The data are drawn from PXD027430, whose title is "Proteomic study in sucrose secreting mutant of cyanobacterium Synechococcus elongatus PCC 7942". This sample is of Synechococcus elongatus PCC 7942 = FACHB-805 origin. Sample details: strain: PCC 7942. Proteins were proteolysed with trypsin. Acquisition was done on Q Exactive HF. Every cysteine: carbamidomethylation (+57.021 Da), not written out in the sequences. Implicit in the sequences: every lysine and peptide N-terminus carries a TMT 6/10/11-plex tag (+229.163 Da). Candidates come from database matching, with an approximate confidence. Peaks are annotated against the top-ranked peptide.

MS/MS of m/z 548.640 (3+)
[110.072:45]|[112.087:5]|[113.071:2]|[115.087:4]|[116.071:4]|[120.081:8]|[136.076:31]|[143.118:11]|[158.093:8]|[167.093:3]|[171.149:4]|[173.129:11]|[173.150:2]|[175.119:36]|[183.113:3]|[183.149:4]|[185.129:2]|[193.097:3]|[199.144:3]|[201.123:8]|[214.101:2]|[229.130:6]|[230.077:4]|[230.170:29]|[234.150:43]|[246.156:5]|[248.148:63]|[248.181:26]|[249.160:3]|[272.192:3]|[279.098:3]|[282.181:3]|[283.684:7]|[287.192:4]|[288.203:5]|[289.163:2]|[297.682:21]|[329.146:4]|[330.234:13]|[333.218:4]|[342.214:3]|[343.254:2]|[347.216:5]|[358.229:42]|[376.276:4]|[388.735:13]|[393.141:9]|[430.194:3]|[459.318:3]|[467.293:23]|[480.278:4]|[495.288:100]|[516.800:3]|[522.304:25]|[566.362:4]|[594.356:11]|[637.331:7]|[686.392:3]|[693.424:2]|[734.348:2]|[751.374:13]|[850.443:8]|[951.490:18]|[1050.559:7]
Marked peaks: y1 (175.119), y2 (246.156), y4 (522.304), y5 (637.331), y6 (751.374), y7 (850.443), y8 (951.490), y9 (1050.559), b1 (287.192), b2 (358.229), b3 (495.288), b3²⁺ (248.148), b4 (594.356), b4²⁺ (297.682), b5 (693.424), b5²⁺ (347.216), y1-NH3 (158.093), y2-NH3 (229.130), y3-NH3 (342.214), y6-NH3 (734.348), b6-H2O²⁺ (388.735), a2 (330.234), a3 (467.293), a4 (566.362), VV-CO internal (171.149), VT-CO internal (173.129), VT-H2O internal (183.113), LA internal (185.129), VV internal (199.144), VT internal (201.123), ND internal (230.077), DY internal (279.098), VND internal (329.146), NDY internal (393.141), TVND internal (430.194), immonium H (110.072), immonium R-NH3 (112.087), immonium Y (136.076), intact tag (230.170)
Best match: GAHVVTVNDYLAR
Conf.: 99%
Mods: only the fixed ones
Chemical formula: C70[13C]4H119N20[15N]O21
Calculated mass: 1642.8994 Da
Explained intensity: 79%
From protein: Protein translocase subunit SecA (secA, Q55357)
Location: 129-141
Taxon: Synechococcus elongatus
Neutral mass: 1642.898 Da